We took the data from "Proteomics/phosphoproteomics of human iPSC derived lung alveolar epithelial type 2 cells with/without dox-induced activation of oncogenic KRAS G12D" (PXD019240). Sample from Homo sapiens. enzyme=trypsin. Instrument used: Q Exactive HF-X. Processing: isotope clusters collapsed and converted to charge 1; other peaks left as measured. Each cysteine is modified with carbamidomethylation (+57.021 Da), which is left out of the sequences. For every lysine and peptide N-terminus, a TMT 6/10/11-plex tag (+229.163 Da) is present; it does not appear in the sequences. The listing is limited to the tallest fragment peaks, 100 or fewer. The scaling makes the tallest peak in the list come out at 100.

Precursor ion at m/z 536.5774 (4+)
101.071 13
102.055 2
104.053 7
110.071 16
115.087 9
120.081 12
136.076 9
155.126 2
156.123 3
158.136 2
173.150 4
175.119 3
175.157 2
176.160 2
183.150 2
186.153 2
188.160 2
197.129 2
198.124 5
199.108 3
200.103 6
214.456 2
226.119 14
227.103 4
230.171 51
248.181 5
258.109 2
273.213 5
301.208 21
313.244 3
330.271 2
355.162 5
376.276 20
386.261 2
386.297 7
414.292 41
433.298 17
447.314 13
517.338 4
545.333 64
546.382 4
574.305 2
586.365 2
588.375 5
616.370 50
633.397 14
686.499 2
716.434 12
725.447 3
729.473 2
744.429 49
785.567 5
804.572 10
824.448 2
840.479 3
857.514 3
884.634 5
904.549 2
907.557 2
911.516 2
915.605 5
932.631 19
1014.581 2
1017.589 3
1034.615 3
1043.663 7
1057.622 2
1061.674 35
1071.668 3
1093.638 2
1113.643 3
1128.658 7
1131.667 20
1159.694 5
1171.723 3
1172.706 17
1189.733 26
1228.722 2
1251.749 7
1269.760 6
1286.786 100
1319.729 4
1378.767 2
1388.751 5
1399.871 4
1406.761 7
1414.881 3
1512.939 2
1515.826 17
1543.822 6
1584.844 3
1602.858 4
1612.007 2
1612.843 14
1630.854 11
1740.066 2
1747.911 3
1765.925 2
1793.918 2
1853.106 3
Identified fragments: [(376.276, "y1 +K"), (447.314, "y2 +A"), (804.572, "y3 +K"), (932.631, "y4 +Q"), (1061.674, "y5 +E"), (1189.733, "y6 +Q"), (1286.786, "y7 +P"), (1399.871, "y8 +L"), (301.208, "b1 +A"), (414.292, "b2 +I"), (545.333, "b3 +M"), (616.370, "b4 +A"), (744.429, "b5 +Q"), (857.514, "b6 +L"), (915.605, "y4-NH3"), (1043.663, "y5-H2O"), (1171.723, "y6-H2O"), (1172.706, "y6-NH3"), (586.365, "y6-H2O²⁺"), (1269.760, "y7-NH3"), (840.479, "b6-NH3"), (273.213, "a1"), (386.297, "a2"), (517.338, "a3"), (588.375, "a4"), (716.434, "a5"), (198.124, "internal PQ-CO"), (200.103, "internal AQ"), (226.119, "internal PQ"), (258.109, "internal QE"), (355.162, "internal PQE"), (911.516, "internal PQEQKA"), (101.071, "imm. Q"), (102.055, "imm. E"), (104.053, "imm. M"), (230.171, "intact tag")]
Peptide call: AIMAQLPQEQKAK (confidence 99%)
Modifications: only the fixed ones; Formula: C87[13C]12H170N21[15N]3O25S; Theoretical neutral mass: 2142.2803 Da; Bonds covered: 12 of 12; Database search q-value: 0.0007; Taxon: Homo sapiens; Precursor neutral mass: 2142.280 Da